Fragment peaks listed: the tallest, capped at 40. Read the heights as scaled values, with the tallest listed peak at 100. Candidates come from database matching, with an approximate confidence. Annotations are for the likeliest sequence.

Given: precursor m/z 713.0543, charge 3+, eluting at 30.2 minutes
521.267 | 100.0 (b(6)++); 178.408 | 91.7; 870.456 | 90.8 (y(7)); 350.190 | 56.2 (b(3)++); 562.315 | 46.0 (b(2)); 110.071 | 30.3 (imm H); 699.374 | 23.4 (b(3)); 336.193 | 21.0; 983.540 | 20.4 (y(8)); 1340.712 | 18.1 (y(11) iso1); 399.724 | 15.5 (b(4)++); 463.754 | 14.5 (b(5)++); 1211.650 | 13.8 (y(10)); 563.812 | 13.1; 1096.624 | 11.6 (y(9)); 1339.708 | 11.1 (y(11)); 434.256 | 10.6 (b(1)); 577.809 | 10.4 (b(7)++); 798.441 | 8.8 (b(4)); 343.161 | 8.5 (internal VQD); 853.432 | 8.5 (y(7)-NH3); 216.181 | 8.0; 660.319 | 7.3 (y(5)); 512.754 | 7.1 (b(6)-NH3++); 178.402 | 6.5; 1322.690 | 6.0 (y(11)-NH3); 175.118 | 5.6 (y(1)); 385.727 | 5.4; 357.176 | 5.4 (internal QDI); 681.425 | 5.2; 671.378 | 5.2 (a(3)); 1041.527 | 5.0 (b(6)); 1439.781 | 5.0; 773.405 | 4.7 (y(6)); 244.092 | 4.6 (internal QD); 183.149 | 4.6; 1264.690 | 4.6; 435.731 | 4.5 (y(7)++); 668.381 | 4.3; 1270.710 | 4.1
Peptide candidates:
- [+304.2071]-EQHVQDIIPINSHFR | confident, 99%
Molecular formula: C89[13C]7H150N26[15N]2O27
Theoretical neutral mass: 2136.1401 Da
Matched intensity: 76%
Bonds covered: 11 of 14
Protein: Inositol polyphosphate 5-phosphatase OCRL (OCRL, Q01968)
Location: 49-63
Species: Homo sapiens
Residues whose order the peaks leave open: N11-F14

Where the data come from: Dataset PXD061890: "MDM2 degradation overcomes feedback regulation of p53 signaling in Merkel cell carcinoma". Sample: Homo sapiens. Protease for the digest: trypsin. Instrument used: Orbitrap Fusion Lumos. Fragmentation used: HCD.